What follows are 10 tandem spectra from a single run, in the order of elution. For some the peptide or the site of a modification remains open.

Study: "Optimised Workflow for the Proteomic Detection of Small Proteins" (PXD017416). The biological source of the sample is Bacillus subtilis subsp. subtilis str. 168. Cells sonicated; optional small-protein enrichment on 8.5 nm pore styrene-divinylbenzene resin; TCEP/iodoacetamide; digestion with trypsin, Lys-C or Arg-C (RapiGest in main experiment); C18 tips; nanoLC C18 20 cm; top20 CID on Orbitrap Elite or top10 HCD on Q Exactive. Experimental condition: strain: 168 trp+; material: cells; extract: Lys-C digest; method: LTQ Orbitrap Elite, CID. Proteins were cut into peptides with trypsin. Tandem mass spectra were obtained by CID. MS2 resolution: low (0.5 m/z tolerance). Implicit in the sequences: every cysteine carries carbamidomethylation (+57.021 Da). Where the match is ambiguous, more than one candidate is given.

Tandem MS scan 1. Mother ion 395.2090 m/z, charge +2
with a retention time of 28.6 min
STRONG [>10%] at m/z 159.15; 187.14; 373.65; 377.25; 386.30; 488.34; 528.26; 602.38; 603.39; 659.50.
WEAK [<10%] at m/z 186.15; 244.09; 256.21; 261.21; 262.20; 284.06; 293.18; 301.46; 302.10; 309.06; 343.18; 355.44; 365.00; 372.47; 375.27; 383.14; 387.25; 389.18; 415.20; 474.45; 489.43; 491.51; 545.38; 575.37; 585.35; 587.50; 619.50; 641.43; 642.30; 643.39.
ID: [+43.0058]-SGQVLDK
Chance of being right: 80%
Alternative assignments: none of these (prob. 20%)
Ions assigned: y_2 = 262.20, y_3 = 375.27, y_5 = 602.38, y_6 = 659.50, b_4 = 415.20, b_5 = 528.26, b_6 = 643.39, y_5-NH3 = 585.35, y_6-H2O = 641.43, parent-H2O^2 = 386.30, y_5 iso1 = 603.39

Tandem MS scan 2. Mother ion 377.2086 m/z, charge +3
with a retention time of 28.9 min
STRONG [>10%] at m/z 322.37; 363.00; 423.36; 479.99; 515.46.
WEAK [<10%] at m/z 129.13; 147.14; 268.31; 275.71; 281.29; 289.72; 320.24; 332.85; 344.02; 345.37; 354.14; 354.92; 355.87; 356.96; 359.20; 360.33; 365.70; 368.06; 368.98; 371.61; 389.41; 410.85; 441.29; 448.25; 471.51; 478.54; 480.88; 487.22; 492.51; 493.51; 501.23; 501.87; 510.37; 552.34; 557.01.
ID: [+43.0058]-GAIRHEIYK
Chance of being right: 85%
Alternative assignments: none of these (prob. 15%)
Residues whose order the peaks leave open: I3-R4, E6-I7
Ions assigned: y_1 = 147.14, y_4 = 552.34, y_7^2 = 479.99, y_8^2 = 515.46, b_4 = 441.29, b_7^2 = 410.85, b_8^2 = 492.51, y_1-H2O = 129.13, y_3 or y_6^2 = 423.36

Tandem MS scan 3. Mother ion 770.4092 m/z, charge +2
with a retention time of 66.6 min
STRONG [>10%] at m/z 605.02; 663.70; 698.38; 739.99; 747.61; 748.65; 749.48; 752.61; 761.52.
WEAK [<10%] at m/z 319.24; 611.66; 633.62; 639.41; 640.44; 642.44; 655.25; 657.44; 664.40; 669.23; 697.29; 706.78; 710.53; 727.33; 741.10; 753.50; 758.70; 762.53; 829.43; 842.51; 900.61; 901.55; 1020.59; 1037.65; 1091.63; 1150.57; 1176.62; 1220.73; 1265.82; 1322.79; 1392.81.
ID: [+43.0058]-TRNIGIMAHIDAGK
Chance of being right: 60%
Alternative assignments: none of these (prob. 40%)
Ions assigned: y_6 = 640.44, y_8 = 842.51, b_6 = 698.38, b_7 = 829.43, b_8 = 900.61, b_9 = 1037.65, b_10 = 1150.57, b_11 = 1265.82, b_9-NH3 = 1020.59, parent-H2O^2 = 761.52, b_8 iso1 = 901.55

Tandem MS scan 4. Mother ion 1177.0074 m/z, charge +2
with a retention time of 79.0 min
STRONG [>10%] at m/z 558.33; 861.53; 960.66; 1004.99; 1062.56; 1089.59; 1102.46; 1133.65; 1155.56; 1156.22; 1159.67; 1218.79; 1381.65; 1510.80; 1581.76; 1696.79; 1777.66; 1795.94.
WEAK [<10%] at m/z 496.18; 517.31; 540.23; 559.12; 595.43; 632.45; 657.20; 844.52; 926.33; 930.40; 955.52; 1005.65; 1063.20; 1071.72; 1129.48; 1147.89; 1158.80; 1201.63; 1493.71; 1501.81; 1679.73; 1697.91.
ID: [+43.0058]-ADDNVVDAEYEEVNDDQNKK
Chance of being right: 75%
Alternative assignments: none of these (prob. 25%)
Ions assigned: y_4 = 517.31, y_5 = 632.45, y_7 = 861.53, y_8 = 960.66, y_9 = 1089.59, y_10 = 1218.79, y_11 = 1381.65, y_12 = 1510.80, y_13 = 1581.76, y_14 = 1696.79, y_15 = 1795.94, y_17^2 = 1004.99, y_18^2 = 1062.56, b_5 = 558.33, y_7-NH3 = 844.52, y_9-H2O = 1071.72, y_10-NH3 = 1201.63, y_12-NH3 = 1493.71, y_14-NH3 = 1679.73, b_5-H2O = 540.23, b_9-NH3 = 955.52, y_14 iso1 = 1697.91

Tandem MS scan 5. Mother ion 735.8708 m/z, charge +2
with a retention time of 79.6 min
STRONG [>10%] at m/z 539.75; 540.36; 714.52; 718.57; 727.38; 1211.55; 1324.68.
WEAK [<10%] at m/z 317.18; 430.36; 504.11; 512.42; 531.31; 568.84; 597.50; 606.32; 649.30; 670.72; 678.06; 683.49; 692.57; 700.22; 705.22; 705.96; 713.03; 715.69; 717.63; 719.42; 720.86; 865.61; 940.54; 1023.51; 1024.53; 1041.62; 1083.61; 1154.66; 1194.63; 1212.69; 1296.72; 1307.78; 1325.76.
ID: [+43.0058]-SFDGRGNYTLGIK
Chance of being right: 90%
Alternative assignments: n/a
Residues whose order the peaks leave open: S1-D3, G4-R5, G6-Y8
Ions assigned: y_3 = 317.18, y_4 = 430.36, y_5 = 531.31, y_8 = 865.61, y_10^2 = 539.75, b_5 = 606.32, b_8 = 940.54, b_9 = 1041.62, b_10 = 1154.66, b_11 = 1211.55, b_12 = 1324.68, b_9-H2O = 1023.51, b_11-NH3 = 1194.63, b_12-NH3 = 1307.78, a_12 = 1296.72, b_11 iso1 = 1212.69, b_12 iso1 = 1325.76

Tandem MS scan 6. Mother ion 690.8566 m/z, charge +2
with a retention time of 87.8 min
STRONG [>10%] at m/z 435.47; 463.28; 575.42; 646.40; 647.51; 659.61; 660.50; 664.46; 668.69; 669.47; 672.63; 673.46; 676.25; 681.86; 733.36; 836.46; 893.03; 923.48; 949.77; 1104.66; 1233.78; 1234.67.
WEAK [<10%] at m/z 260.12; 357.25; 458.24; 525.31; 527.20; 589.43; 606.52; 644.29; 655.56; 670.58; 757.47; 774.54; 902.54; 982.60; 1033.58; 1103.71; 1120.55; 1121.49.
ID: [+43.0058]-TVITSPAFTGSEK
Chance of being right: 40%
Alternative assignments: none of these (prob. 60%)
Ions assigned: y_6 = 668.69, y_8 = 836.46, y_9 = 923.48, b_3 = 357.25, b_4 = 458.24, y_11-NH3 = 1120.55, b_5-H2O = 527.20, parent-H2O^2 = 681.86

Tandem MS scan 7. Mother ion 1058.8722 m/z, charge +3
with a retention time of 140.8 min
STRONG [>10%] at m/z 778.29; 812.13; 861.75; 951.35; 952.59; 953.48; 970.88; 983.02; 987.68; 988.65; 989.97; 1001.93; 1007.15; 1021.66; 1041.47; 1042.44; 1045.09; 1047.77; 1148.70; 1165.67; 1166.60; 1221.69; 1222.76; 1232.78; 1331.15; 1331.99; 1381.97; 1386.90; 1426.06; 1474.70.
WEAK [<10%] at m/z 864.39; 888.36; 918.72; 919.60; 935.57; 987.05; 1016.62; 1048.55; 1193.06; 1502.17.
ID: TAGPSTPVEITGLNDVPQAGDQFLVFKDEK via the M+1 peak
Chance of being right: 35%
Alternative assignments: TAGPSTPVEITGLNDVPQAGDQ[+0.9840]FLVFKDEK (prob. 10%); TAGPSTPVEITGLNDVPQ[+0.9840]AGDQFLVFKDEK (prob. 10%); none of these (prob. 45%)
Ions assigned (best match): y_16^2 = 918.72, b_23^2 = 1148.70, b_10-H2O = 935.57, b_21-H2O^2 = 1001.93

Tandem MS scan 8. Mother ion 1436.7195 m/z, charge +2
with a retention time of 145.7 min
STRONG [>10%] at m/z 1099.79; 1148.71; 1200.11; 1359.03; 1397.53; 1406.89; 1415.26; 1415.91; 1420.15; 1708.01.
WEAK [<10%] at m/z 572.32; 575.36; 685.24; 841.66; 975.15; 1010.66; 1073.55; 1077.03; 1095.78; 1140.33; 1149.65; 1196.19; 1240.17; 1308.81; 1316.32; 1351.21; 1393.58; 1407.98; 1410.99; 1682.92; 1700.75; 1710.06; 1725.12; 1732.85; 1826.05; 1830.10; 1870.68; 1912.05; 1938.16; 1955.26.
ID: [+43.0058]-LGFNAEPVRLGQVNGETQYALDYFK
Chance of being right: 40%
Alternative assignments: none of these (prob. 60%)
Ions assigned: y_4 = 572.32, y_5 = 685.24, y_9 = 1148.71, y_15 = 1732.85, y_19^2 = 1099.79, y_24^2 = 1359.03, b_16 = 1725.12, b_17 = 1826.05, b_9-NH3 = 1010.66, b_12-NH3 = 1308.81, b_13-H2O = 1406.89, b_16-NH3 = 1708.01, y_9 iso1 = 1149.65, b_13-H2O iso1 = 1407.98

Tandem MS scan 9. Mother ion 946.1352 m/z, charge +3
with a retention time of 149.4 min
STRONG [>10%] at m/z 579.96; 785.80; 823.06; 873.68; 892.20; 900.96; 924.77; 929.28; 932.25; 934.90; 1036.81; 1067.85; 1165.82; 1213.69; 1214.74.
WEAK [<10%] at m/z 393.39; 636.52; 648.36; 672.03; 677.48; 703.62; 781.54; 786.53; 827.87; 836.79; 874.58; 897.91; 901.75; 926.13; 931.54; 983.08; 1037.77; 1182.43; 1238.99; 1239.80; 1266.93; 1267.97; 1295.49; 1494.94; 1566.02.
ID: [+43.0058]-ARDFDHMLEIANNTEYGLTGALLTK
Chance of being right: 70%
Alternative assignments: none of these (prob. 30%)
Ions assigned: y_7 = 703.62, y_9 = 873.68, y_10 = 1036.81, y_11 = 1165.82, y_12 = 1266.93, y_14 = 1494.94, y_15 = 1566.02, b_5 = 648.36, b_6^2 = 393.39, b_9^2 = 579.96, b_10^2 = 636.52, b_11^2 = 672.03, b_13^2 = 785.80, b_14^2 = 836.79, b_15^2 = 900.96, b_18^2 = 1067.85, b_21^2 = 1182.43, b_22^2 = 1238.99, b_23^2 = 1295.49, b_24^3 = 897.91, b_15-H2O^2 = 892.20, y_9 iso1 = 874.58, y_10 iso1 = 1037.77, y_12 iso1 = 1267.97

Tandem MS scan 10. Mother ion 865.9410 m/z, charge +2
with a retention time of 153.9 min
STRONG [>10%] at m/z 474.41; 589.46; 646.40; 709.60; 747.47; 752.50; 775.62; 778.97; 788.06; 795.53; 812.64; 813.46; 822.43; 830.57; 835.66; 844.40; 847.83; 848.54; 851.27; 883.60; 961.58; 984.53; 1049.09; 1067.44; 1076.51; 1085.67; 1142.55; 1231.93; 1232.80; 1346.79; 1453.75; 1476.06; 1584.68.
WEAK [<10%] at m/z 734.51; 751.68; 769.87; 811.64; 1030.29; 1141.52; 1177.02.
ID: [+43.0058]-LVENFTTMYDTILK
Chance of being right: 90%
Alternative assignments: n/a
Residues whose order the peaks leave open: V2-E3, T11-K14
Ions assigned: y_4 = 474.41, y_5 = 589.46, y_6 = 752.50, y_7 = 883.60, y_8 = 984.53, y_9 = 1085.67, y_10 = 1232.80, y_11 = 1346.79, y_13^2 = 788.06, b_5 = 646.40, b_6 = 747.47, b_7 = 848.54, b_9 = 1142.55, y_6-H2O = 734.51, y_13-H2O^2 = 778.97, b_7-H2O = 830.57, b_8-H2O = 961.58, b_12-H2O = 1453.75